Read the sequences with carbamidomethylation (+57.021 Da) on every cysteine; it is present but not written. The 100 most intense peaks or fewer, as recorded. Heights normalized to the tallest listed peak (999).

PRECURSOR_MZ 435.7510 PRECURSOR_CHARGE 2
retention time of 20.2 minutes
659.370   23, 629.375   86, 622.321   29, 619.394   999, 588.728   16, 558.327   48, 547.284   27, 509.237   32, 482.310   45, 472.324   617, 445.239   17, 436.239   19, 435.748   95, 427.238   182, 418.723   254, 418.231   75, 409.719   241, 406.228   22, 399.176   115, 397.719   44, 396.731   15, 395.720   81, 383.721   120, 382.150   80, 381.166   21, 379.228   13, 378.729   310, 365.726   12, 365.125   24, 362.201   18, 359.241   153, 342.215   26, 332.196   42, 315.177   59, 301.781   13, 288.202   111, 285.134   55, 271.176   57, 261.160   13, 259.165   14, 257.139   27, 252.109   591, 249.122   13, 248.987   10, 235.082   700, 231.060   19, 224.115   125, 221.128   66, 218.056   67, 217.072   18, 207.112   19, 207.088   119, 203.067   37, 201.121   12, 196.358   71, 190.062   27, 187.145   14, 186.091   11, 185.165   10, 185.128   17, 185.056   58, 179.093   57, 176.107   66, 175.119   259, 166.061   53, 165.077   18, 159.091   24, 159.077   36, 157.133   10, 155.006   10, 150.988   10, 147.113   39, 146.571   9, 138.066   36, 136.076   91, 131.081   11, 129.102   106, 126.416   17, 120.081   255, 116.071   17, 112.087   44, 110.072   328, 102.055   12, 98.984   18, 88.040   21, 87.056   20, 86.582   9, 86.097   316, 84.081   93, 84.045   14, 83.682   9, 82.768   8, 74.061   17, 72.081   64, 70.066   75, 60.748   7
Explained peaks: 175.12: y1 | 288.20: y2 | 359.24: y3 | 472.32: y4 | 619.39: y5 | 378.73: y6^2 | 252.11: b2 | 399.18: b3 | 271.18: y2-NH3 | 342.22: y3-NH3 | 235.08: b2-NH3 | 381.17: b3-H2O | 382.15: b3-NH3 | 87.06: a1 | 224.12: a2 | 427.24: prec-NH3^2 | 435.75: prec^2 | 157.13: LA-CO internal | 185.13: LA internal | 257.14: HF-CO internal | 261.16: FL internal | 285.13: HF internal | 332.20: FLA internal | 86.10: L/I immonium | 110.07: H immonium | 112.09: R-NH3 immonium | 120.08: F immonium | 379.23: y6^2 13C
What it could be:
* NHFLAIR (99%)
Calculated mass: 869.4872 Da
Bond coverage: 6 of 6
Residues whose order the peaks leave open: none

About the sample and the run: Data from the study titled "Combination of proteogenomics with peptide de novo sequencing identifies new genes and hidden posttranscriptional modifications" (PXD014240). The sample was prepared from Sordaria macrospora. enzyme=trypsin.